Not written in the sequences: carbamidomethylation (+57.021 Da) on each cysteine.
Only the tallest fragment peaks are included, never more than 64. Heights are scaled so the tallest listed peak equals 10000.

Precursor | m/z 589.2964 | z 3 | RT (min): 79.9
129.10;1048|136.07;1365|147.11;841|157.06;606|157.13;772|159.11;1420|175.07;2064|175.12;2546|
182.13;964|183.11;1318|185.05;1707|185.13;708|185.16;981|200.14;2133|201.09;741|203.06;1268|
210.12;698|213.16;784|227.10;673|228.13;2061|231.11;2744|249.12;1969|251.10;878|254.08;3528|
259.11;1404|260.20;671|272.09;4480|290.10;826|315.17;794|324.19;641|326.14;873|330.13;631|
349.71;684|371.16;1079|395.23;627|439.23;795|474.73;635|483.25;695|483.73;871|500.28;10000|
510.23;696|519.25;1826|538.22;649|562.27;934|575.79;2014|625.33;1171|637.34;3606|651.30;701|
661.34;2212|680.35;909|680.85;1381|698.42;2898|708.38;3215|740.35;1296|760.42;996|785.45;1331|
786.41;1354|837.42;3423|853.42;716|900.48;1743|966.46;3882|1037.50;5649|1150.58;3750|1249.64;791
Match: DSSVQVLAEEAHPIDR [very strong]
Modified residues: none; Calculated mass: 1764.8642 Da; Error: +1.8 ppm; Share of listed intensity explained: 63%; Bonds covered: 11 of 15; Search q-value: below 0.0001; Source protein: F-ATPase delta subunit (MEDL_4735, A0A8S3Q2E4); Residues: 104-119; Measured neutral mass: 1764.867 Da
What each peak is: 157.13 (int(LA-CO)), 175.07 (a2+), 175.12 (y1+), 185.05 (b2-H2O+), 185.13 (int(LA)), 185.16 (int(VL-CO)), 200.14 (int(VQ-CO)), 201.09 (int(AE)), 203.06 (b2+), 213.16 (int(VL)), 228.13 (int(VQ)), 272.09 (b3-H2O+), 290.10 (b3+), 315.17 (int(SVQ)), 330.13 (int(AEE)), 371.16 (b4-H2O+), 474.73 (y8-H2O++), 483.25 (y4-NH3+), 483.73 (y8++), 500.28 (y4+), 519.25 (y9++), 575.79 (y10++), 625.33 (y11++), 637.34 (y5+), 680.35 (y12-H2O++), 680.85 (y12-NH3++), 708.38 (y6+), 837.42 (y7+), 966.46 (y8+), 1037.50 (y9+), 1150.58 (y10+), 1249.64 (y11+)

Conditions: The sample was sourced from Mytilus edulis. Protease for the digest: trypsin. Instrument: Q Exactive.